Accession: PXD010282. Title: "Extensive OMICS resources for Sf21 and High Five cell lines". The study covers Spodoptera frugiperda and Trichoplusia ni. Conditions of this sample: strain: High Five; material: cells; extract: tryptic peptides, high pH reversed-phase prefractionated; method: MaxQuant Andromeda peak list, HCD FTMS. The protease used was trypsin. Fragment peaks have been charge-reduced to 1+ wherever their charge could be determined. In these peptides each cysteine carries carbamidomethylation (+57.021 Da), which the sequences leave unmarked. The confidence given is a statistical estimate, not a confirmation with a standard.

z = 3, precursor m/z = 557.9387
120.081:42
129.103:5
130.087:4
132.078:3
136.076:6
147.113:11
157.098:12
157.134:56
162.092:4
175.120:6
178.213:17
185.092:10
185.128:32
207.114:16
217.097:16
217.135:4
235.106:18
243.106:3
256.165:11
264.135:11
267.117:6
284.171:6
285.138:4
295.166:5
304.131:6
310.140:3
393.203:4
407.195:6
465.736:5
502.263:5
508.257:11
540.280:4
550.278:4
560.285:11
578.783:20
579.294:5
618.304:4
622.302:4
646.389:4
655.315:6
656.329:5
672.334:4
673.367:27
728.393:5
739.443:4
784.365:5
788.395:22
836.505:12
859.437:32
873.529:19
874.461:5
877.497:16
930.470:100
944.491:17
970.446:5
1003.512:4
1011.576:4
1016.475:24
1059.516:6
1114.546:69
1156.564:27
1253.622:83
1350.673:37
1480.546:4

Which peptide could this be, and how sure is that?
FSSPPPN(deam)AAEFEIHK
Conf.: high
Other candidates: none found

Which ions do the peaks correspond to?
120.081	immonium F
129.103	y1-H2O
130.087	y1-NH3
147.113	y1
207.114	a2
217.097	b2-H2O
235.106	b2
284.171	y2
304.131	b3-H2O
310.140	int PPN(deam)
407.195	int PPPN(deam)
578.783	y10 2+
618.304	y11-H2O 2+
656.329	y5-NH3
673.367	y5
944.491	y8
1059.516	y9
1156.564	y10
1253.622	y11
1350.673	y12

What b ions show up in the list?
b2.